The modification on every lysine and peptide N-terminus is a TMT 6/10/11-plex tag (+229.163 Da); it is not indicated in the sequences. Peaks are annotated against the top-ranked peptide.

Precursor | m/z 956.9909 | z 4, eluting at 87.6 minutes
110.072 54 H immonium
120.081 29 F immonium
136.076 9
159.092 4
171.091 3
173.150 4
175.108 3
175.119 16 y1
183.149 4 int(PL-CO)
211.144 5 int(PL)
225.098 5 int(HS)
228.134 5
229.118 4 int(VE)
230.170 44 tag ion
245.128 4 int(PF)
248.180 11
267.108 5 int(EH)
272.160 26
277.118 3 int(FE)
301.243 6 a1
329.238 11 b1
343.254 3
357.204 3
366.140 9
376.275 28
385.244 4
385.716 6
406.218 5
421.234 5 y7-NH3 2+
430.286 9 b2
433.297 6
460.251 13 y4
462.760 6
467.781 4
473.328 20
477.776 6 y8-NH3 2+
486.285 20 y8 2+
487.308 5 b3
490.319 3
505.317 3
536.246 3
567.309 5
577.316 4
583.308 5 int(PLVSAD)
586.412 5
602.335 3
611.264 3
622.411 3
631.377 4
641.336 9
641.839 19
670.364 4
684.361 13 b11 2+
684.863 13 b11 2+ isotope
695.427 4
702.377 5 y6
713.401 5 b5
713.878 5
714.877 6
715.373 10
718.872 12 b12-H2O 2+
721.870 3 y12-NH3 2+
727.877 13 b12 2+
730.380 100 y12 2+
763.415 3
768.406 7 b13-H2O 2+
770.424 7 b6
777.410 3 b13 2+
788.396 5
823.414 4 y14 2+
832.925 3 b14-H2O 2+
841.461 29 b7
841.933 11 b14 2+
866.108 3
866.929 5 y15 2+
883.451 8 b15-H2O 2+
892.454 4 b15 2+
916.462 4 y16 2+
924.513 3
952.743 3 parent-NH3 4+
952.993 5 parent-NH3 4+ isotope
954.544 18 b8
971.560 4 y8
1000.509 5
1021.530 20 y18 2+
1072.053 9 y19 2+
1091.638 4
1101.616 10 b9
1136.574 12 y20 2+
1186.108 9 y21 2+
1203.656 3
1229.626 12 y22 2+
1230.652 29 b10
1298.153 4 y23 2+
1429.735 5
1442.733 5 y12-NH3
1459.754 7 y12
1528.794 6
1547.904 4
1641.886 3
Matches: {"VTGPEGALFEHSVETPLVSADPFEDLRLESPTR": "99%"}
Formula: C167[13C]4H267N42[15N]O56; Calculated monoisotopic mass: 3823.9471 Da; Mass error: -3.3 ppm; Backbone bonds with an ion: 22 of 32; Taxon: Equus caballus; Order not fixed by the main ion series: P4-E5, P16-L17, A20-D21, P22-D25, L26-R27, L28-E29, S30-T32

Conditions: Species: Equus caballus. Sample details: strain: Warmblood; material: gluteus medius muscle; mixed groups: myofibrillar myopathy and control horses in one TMT10 set; extract: RIPA buffer protein extract, tryptic peptides. Proteolysis was carried out with trypsin. Instrument of acquisition: Q Exactive HF.